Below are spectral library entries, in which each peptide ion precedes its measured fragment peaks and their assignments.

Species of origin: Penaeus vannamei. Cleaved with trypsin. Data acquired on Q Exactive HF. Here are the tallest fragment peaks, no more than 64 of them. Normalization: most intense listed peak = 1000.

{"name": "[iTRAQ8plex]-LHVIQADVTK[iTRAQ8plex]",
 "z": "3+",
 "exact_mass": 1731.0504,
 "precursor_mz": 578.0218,
 "mz_values": [102.055, 110.071, 136.075, 139.086, 141.065, 141.093, 143.101, 145.100, 147.109, 149.116, 155.118, 159.091, 159.105, 160.087, 175.119, 183.076, 199.107, 201.182, 203.183, 219.193, 221.194, 223.200, 227.102, 241.081, 252.097, 253.077, 259.092, 270.108, 278.179, 279.095, 304.224, 305.206, 323.218, 327.713, 356.144, 381.141, 384.256, 390.294, 408.138, 417.288, 418.290, 448.286, 451.314, 467.176, 485.187, 486.184, 537.180, 541.317, 552.364, 555.353, 562.343, 569.777, 625.243, 644.385, 651.430, 654.422, 675.432, 766.460, 773.428, 819.339, 837.496, 902.471, 994.465, 1042.526],
 "intensity_values": [107, 120, 25, 31, 40, 90, 18, 27, 64, 25, 18, 17, 19, 21, 27, 80, 26, 49, 29, 46, 40, 24, 84, 41, 69, 17, 59, 25, 143, 25, 26, 120, 35, 81, 118, 27, 18, 70, 20, 49, 1000, 32, 63, 26, 67, 17, 20, 41, 48, 58, 20, 20, 32, 110, 20, 29, 20, 19, 142, 20, 22, 47, 19, 146],
 "ann": ["", "imm(H)", "", "", "", "", "", "", "", "", "", "", "", "", "", "", "", "", "", "", "", "", "", "", "", "", "", "", "b2(2+)", "", "", "", "", "b3(2+)", "", "", "b4(2+)", "a1", "", "", "b1", "b5(2+)", "y1", "", "", "", "", "b7(2+)", "y2", "b2", "", "", "", "", "y3", "b3", "", "y4", "", "", "y5", "", "", ""]}
Estimated confidence: secure

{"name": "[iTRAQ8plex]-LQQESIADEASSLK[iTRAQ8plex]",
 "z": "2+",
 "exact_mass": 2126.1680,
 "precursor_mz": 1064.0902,
 "mz_values": [110.071, 143.101, 143.110, 145.099, 145.110, 147.110, 161.110, 163.111, 175.119, 188.110, 201.182, 203.183, 205.190, 219.192, 233.131, 245.077, 251.142, 304.228, 305.209, 316.114, 328.168, 364.224, 376.244, 390.299, 415.238, 417.293, 418.294, 420.237, 433.250, 451.315, 502.274, 518.355, 520.282, 546.352, 563.384, 564.400, 646.422, 651.434, 674.412, 738.462, 775.461, 803.453, 809.507, 862.497, 872.477, 890.485, 938.552, 975.577, 985.561, 1003.571, 1053.570, 1074.608, 1124.602, 1189.632, 1318.670, 1324.738, 1389.705, 1453.781, 1563.806, 1564.810, 1822.971, 1823.948, 1909.004, 1985.075],
 "intensity_values": [75, 287, 161, 574, 122, 49, 80, 222, 45, 89, 1000, 58, 45, 651, 63, 42, 183, 94, 309, 58, 67, 106, 55, 167, 42, 51, 870, 53, 64, 680, 51, 85, 49, 510, 54, 154, 47, 149, 247, 137, 70, 322, 116, 49, 128, 278, 128, 65, 104, 204, 91, 148, 138, 249, 105, 72, 71, 41, 41, 56, 196, 153, 46, 45],
 "ann": ["", "", "", "", "", "", "", "", "", "", "", "", "", "", "", "int DE", "", "", "whole tag", "int ADE", "", "", "", "a1", "", "", "b1", "", "", "y1", "", "a2", "", "b2", "", "y2", "a3", "y3", "b3", "y4", "a4", "b4", "y5", "", "b5-H2O", "b5", "y6", "a6", "b6-H2O", "b6", "y7", "b7", "y8", "b8", "b9", "y10", "b10", "y11", "", "y12-NH3", "", "", "", ""]}
Estimated confidence: secure

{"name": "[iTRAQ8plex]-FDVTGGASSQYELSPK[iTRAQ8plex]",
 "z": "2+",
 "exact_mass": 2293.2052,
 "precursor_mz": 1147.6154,
 "mz_values": [110.072, 136.076, 141.093, 143.099, 145.100, 145.110, 147.110, 159.104, 161.110, 163.111, 175.119, 201.182, 203.184, 205.191, 219.192, 221.194, 223.201, 244.166, 284.180, 305.210, 323.218, 330.185, 348.195, 399.206, 417.217, 424.285, 451.317, 452.277, 547.365, 548.369, 566.303, 567.306, 604.356, 635.401, 638.383, 666.375, 723.401, 748.485, 749.399, 767.425, 824.444, 877.532, 881.471, 924.506, 952.506, 1021.527, 1039.535, 1040.574, 1108.545, 1126.567, 1138.612, 1236.635, 1254.629, 1417.695, 1527.789, 1528.766, 1546.737, 1628.840, 1659.818, 1727.924, 1728.851, 1746.857, 1747.833, 1990.014],
 "intensity_values": [39, 45, 76, 163, 244, 37, 72, 38, 35, 84, 49, 430, 111, 60, 333, 100, 42, 58, 45, 151, 43, 45, 245, 102, 107, 74, 234, 281, 78, 1000, 71, 834, 33, 267, 57, 283, 40, 109, 62, 127, 64, 47, 111, 37, 171, 39, 94, 75, 45, 42, 57, 40, 101, 63, 46, 35, 153, 43, 70, 31, 91, 72, 37, 100],
 "ann": ["", "imm(Y)", "", "", "", "", "", "", "", "", "", "", "", "", "", "", "", "", "", "whole tag", "", "", "", "", "", "a1", "y1", "b1", "", "y2", "", "b2", "", "y3", "a3", "b3", "", "y4", "", "b4", "b5", "y5", "b6", "a7", "b7", "b8-H2O", "b8", "y6", "b9-H2O", "b9", "prec-H2O(2+)", "b10-H2O", "b10", "b11", "y12", "", "b12", "y13", "b13", "y14", "b14-H2O", "b14", "", ""]}
Estimated confidence: secure

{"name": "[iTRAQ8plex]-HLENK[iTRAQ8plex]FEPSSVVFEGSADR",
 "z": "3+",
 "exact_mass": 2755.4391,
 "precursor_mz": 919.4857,
 "mz_values": [110.071, 136.076, 139.086, 141.093, 143.101, 143.111, 145.099, 145.110, 147.110, 159.104, 161.111, 163.111, 175.119, 200.179, 201.182, 203.183, 205.191, 219.192, 221.195, 253.078, 305.209, 323.218, 362.230, 404.276, 414.274, 417.291, 442.269, 451.315, 505.235, 518.339, 555.352, 590.326, 615.870, 684.406, 689.410, 705.347, 753.927, 781.345, 876.587, 880.418, 897.433, 898.440, 909.936, 910.966, 911.464, 1035.460, 1037.034, 1101.550, 1136.517, 1158.110, 1202.637, 1226.626, 1228.099, 1250.602, 1269.629, 1298.665, 1299.186, 1307.691, 1308.167, 1322.593, 1379.641, 1423.645, 1536.729, 1622.747],
 "intensity_values": [199, 133, 106, 212, 361, 126, 488, 121, 203, 86, 98, 197, 820, 96, 1000, 245, 114, 791, 235, 117, 316, 182, 96, 98, 163, 471, 402, 228, 295, 125, 102, 509, 98, 95, 116, 262, 370, 192, 115, 210, 98, 125, 95, 97, 269, 110, 90, 86, 280, 122, 102, 484, 89, 604, 129, 120, 120, 85, 118, 280, 136, 630, 542, 92],
 "ann": ["imm(H)", "", "", "", "", "", "", "", "", "", "", "", "y1", "", "", "", "", "", "", "", "", "", "", "", "a1", "", "b1", "", "y5", "", "b2", "", "b5(2+)", "b3", "b6(2+)", "", "b7(2+)", "y7", "", "y8", "", "", "", "", "", "", "y16(2+)", "y17(2+)", "y11-NH3", "y18(2+)", "", "", "", "y12", "", "", "", "", "", "", "y13", "", "", ""]}
Estimated confidence: secure

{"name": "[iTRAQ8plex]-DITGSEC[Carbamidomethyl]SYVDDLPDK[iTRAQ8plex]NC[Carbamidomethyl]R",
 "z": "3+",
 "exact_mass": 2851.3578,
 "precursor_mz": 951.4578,
 "mz_values": [133.043, 136.076, 141.093, 143.099, 145.099, 147.110, 149.116, 158.081, 159.104, 163.111, 175.119, 199.072, 201.182, 203.184, 205.190, 219.193, 221.193, 223.200, 305.209, 335.147, 420.236, 441.248, 445.231, 449.191, 451.314, 454.236, 505.324, 533.319, 547.287, 577.285, 603.829, 616.357, 634.374, 661.343, 691.386, 726.213, 760.408, 778.418, 789.362, 853.380, 881.492, 902.446, 907.471, 933.506, 934.494, 945.774, 988.471, 996.518, 1067.489, 1093.571, 1136.511, 1137.529, 1154.521, 1206.655, 1217.569, 1266.586, 1274.570, 1275.089, 1317.589, 1321.674, 1436.704, 1531.660, 1535.780, 1646.694],
 "intensity_values": [100, 536, 135, 145, 183, 146, 62, 59, 77, 89, 197, 73, 463, 208, 119, 319, 137, 85, 130, 94, 1000, 370, 93, 106, 83, 58, 93, 336, 241, 116, 372, 81, 200, 179, 87, 81, 61, 91, 59, 75, 222, 125, 192, 160, 63, 59, 79, 70, 64, 463, 100, 84, 152, 208, 55, 64, 113, 178, 154, 80, 133, 58, 63, 104],
 "ann": ["imm(C(cam))", "imm(Y)", "", "", "", "", "", "", "", "", "y1", "", "", "", "", "", "", "", "whole tag", "y2", "b1", "y4(2+)", "", "y3", "", "", "a2", "b2", "y6(2+)", "", "y7(2+)", "b3-H2O", "b3", "y8(2+)", "b4", "", "b5-H2O", "b5", "", "", "y4", "", "b6", "", "", "prec-NH3(3+)", "", "y5", "b7", "y6", "b8-H2O", "", "b8", "y7", "", "", "", "", "b9", "y8", "y9", "b11", "y10", "b12"]}
Estimated confidence: secure

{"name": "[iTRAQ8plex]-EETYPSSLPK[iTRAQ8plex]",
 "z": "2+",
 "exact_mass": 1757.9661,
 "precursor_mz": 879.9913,
 "mz_values": [110.072, 126.055, 136.076, 138.055, 139.086, 141.093, 143.101, 143.110, 145.100, 145.110, 147.110, 149.116, 159.104, 161.110, 163.111, 175.119, 201.182, 203.184, 204.086, 205.190, 219.192, 221.194, 223.201, 284.179, 305.209, 323.218, 330.183, 348.195, 404.276, 418.293, 420.236, 434.253, 436.250, 437.251, 451.315, 548.368, 551.277, 563.295, 620.318, 646.331, 664.343, 714.391, 756.898, 770.921, 779.437, 783.382, 799.413, 808.389, 809.395, 827.407, 847.951, 858.958, 870.983, 871.959, 909.557, 932.571, 1080.515, 1098.522, 1193.595, 1211.602, 1325.706, 1454.767, 1540.793, 1616.860],
 "intensity_values": [117, 86, 75, 57, 60, 151, 266, 150, 359, 140, 140, 65, 59, 89, 193, 95, 984, 214, 68, 101, 766, 163, 67, 63, 282, 62, 56, 155, 106, 59, 103, 428, 66, 97, 359, 1000, 129, 276, 66, 149, 272, 70, 66, 61, 71, 68, 150, 78, 166, 415, 58, 135, 76, 69, 62, 311, 122, 90, 99, 140, 66, 211, 69, 63],
 "ann": ["", "", "imm(Y)", "", "", "", "", "", "", "", "", "", "", "", "", "", "", "", "", "", "", "", "", "", "whole tag", "", "", "", "", "", "", "b1", "", "", "y1", "y2", "", "b2", "", "b3-H2O", "b3", "", "", "", "", "", "a4", "", "b4-H2O", "b4", "", "", "prec-H2O(2+)", "", "", "y6", "b7-H2O", "b7", "b8-H2O", "b8", "y9", "", "", ""]}
Estimated confidence: secure